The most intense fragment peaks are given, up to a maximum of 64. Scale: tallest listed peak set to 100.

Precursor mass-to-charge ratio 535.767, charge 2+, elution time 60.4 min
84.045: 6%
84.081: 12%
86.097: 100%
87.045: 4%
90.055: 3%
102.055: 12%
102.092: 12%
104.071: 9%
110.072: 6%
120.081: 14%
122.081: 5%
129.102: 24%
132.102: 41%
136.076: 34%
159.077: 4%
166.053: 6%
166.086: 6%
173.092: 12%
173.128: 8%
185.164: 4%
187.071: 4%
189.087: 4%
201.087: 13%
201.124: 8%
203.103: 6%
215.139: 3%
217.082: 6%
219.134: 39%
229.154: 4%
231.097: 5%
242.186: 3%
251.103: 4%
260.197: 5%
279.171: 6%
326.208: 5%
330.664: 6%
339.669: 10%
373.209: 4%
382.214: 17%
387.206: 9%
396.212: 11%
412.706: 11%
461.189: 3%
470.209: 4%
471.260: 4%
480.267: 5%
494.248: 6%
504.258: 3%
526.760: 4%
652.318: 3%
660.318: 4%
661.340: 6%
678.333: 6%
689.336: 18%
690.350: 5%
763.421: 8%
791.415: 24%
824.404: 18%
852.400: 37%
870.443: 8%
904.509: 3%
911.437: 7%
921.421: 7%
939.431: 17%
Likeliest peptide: AEFRGGAYSL
Match confidence: near certain
Modifications: none
Chemical formula: C48H71N13O15
Calculated mass: 1069.5193 Da
Protein: Angiopoietin-related protein 6 (ANGPTL6, Q8NI99)
Order not fixed by the main ion series: A1-E2, F3-R4, G5-A7
Annotation:
84.045: 6% [immonium E-H2O]
84.081: 12% [?]
86.097: 100% [immonium L/I]
87.045: 4% [?]
90.055: 3% [?]
102.055: 12% [immonium E]
102.092: 12% [?]
104.071: 9% [?]
110.072: 6% [?]
120.081: 14% [immonium F]
122.081: 5% [?]
129.102: 24% [?]
132.102: 41% [y1]
136.076: 34% [immonium Y]
159.077: 4% [?]
166.053: 6% [?]
166.086: 6% [?]
173.092: 12% [a2]
173.128: 8% [?]
185.164: 4% [?]
187.071: 4% [?]
189.087: 4% [?]
201.087: 13% [b2]
201.124: 8% [y2-H2O]
203.103: 6% [?]
215.139: 3% [?]
217.082: 6% [?]
219.134: 39% [y2]
229.154: 4% [?]
231.097: 5% [?]
242.186: 3% [?]
251.103: 4% [internal-YS]
260.197: 5% [?]
279.171: 6% [?]
326.208: 5% [?]
330.664: 6% [?]
339.669: 10% [?]
373.209: 4% [?]
382.214: 17% [?]
387.206: 9% [?]
396.212: 11% [?]
412.706: 11% [?]
461.189: 3% [?]
470.209: 4% [?]
471.260: 4% [?]
480.267: 5% [?]
494.248: 6% [?]
504.258: 3% [b4]
526.760: 4% [prec-H2O++]
652.318: 3% [?]
660.318: 4% [?]
661.340: 6% [a7]
678.333: 6% [?]
689.336: 18% [b7]
690.350: 5% [?]
763.421: 8% [?]
791.415: 24% [?]
824.404: 18% [a8]
852.400: 37% [b8]
870.443: 8% [y8]
904.509: 3% [?]
911.437: 7% [a9]
921.421: 7% [b9-H2O]
939.431: 17% [b9]

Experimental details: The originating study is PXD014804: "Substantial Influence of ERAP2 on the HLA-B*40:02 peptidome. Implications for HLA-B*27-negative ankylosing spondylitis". Species of origin: Homo sapiens. The sample: strain: HMy2.C1R transfected with HLA-B*40:02; material: B lymphoblastoid cells; extract: HLA class I-bound peptides (W6/32 immunoaffinity, acid elution). Digestion: none; peptides measured without protease treatment. Instrument = Q Exactive; fragmentation = HCD.